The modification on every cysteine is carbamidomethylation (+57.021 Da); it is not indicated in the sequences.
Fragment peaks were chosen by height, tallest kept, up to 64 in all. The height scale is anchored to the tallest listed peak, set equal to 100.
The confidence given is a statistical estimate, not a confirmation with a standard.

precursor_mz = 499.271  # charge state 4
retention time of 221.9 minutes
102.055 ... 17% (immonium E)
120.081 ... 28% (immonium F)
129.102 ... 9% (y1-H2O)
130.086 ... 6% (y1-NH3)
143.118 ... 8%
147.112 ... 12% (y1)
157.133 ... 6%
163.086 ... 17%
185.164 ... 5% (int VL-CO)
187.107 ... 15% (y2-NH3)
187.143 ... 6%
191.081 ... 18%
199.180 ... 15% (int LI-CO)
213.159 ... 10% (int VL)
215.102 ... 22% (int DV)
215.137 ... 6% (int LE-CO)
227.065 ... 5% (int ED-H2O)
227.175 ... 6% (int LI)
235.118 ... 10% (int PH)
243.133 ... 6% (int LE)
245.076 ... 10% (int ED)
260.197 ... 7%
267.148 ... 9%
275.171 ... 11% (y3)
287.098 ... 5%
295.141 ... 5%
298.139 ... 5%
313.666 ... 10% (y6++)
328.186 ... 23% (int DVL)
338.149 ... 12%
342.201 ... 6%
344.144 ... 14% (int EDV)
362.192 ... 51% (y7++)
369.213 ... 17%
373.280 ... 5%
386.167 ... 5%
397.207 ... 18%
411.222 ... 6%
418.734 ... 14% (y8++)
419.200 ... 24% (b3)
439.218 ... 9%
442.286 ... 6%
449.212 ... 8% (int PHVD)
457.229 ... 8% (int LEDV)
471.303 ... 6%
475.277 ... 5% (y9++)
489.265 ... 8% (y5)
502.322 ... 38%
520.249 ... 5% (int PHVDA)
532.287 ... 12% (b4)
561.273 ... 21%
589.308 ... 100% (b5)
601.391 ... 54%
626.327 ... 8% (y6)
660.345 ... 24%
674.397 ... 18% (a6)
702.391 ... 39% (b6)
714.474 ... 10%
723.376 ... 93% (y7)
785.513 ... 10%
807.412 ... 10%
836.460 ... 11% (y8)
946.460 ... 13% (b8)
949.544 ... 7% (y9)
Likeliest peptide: RFDLGLEDVLIPHVDAGK (very high)
PTMs: none
Calculated mass: 1993.0633 Da
Intensity explained: 66%
Bonds covered: 12 of 17
Organism: Homo sapiens
Neutral mass: 1993.055 Da
Residues the ladder does not order: R1-D3, E7-D8, V14-D15, A16-G17

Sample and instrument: Taxon: Homo sapiens. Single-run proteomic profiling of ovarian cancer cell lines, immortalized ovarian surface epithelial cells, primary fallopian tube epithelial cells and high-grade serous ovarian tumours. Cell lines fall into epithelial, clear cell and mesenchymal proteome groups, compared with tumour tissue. Sample conditions: material: cell line; strain: 59M. Digestion was done with trypsin. Fragmentation technique: HCD.